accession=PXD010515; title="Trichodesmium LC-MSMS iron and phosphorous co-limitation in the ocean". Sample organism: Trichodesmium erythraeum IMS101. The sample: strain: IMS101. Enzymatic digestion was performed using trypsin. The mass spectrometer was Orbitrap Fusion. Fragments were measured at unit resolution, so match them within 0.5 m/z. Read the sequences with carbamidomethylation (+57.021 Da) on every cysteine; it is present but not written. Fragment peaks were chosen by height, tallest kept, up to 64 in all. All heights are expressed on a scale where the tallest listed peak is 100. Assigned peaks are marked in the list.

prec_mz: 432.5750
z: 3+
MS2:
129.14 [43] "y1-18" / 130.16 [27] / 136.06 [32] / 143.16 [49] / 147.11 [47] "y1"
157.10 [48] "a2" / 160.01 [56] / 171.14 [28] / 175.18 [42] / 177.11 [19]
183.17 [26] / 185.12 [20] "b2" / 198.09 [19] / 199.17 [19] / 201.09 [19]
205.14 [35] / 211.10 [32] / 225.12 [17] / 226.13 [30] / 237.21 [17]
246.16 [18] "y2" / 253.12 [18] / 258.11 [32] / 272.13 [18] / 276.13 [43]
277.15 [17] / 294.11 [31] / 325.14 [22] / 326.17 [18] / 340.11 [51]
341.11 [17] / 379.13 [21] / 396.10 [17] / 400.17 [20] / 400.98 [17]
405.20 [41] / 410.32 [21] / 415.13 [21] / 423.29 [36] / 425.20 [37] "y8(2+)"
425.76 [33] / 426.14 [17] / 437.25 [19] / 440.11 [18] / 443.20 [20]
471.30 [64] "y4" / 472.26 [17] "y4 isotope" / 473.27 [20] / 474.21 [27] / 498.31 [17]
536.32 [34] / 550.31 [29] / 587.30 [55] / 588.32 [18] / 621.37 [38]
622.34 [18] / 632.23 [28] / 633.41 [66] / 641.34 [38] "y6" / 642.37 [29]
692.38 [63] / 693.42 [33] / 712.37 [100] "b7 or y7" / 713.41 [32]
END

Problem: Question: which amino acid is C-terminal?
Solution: Lysine, written K.

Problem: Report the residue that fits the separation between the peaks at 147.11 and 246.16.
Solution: Observed 99.05, residue mass 99.07, matched to valine (V).

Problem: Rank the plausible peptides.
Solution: IAFDHAGLPQVK [0.99]

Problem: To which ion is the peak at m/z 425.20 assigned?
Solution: It is y8(2+) at m/z 425.20: the last 8 residues (HAGLPQVK), charge 2+.

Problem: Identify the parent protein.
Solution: D-alanine--D-alanine ligase (ddl, Q10X06), residues 150 to 161.